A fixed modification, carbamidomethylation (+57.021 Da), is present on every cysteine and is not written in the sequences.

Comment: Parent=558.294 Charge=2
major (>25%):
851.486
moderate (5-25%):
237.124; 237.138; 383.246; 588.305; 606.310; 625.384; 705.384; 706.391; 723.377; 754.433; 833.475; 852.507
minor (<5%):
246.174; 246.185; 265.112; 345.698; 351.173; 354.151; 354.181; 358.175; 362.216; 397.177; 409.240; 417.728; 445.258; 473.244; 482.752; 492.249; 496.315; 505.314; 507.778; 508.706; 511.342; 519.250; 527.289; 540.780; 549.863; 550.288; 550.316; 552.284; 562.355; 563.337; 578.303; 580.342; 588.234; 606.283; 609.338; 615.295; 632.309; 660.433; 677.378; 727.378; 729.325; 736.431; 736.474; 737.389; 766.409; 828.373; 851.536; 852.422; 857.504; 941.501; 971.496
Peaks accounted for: a2 237.124, int. HV 237.138, y2 246.185, y3 383.246, y8^2 507.778, y4 511.342, b5-NH3 588.234, int. PENKH 606.310, y5 625.384, y6 754.433, y7-H2O 833.475, y7 851.486
Sequences that fit:
1) TYPENKHVK 99%
Molecular formula: C50H78N14O15
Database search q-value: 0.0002
Residues the ladder does not order: V8-K9

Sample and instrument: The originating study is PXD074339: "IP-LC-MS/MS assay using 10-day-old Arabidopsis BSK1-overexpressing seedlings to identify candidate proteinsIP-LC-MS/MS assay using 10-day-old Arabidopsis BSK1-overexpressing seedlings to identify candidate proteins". The sample is from Arabidopsis thaliana. Digest: trypsin. Fragmentation was carried out by CID, with timsTOF Pro as the instrument.